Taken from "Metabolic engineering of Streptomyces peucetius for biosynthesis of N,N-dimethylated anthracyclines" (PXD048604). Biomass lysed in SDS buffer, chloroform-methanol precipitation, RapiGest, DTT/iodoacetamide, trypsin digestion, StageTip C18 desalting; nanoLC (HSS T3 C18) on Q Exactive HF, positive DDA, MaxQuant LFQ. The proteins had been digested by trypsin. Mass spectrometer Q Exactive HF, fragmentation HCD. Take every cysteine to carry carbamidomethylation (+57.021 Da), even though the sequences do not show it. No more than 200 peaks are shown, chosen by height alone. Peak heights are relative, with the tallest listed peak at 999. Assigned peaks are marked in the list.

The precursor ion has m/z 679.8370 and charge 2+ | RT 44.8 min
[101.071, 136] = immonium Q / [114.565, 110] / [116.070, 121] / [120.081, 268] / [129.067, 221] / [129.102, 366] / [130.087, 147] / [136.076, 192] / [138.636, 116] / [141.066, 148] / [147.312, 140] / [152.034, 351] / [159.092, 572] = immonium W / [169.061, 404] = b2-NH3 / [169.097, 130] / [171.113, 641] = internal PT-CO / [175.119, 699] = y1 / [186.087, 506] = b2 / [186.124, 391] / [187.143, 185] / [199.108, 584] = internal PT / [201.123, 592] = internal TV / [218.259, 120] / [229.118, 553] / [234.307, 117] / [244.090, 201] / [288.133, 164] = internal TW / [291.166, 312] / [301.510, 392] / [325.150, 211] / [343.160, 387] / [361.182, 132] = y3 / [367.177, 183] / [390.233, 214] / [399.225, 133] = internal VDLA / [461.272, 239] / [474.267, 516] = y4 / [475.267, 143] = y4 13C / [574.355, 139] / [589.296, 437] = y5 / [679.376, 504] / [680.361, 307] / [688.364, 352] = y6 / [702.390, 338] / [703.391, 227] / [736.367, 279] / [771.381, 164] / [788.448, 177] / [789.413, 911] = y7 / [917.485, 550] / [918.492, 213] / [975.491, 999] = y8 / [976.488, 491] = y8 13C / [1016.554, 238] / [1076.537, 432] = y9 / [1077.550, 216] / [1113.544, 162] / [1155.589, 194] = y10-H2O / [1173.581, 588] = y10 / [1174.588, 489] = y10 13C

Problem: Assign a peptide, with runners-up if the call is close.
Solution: GQPTWTVDLADR (90%)
Probably mixed in: VENVEDVLAVGSK/2 at m/z 679.86, with 229.118 is b2; 291.166 is y3; 343.160 is b3; 390.233 is y4; 461.272 is y5; 574.355 is y6; 788.448 is y8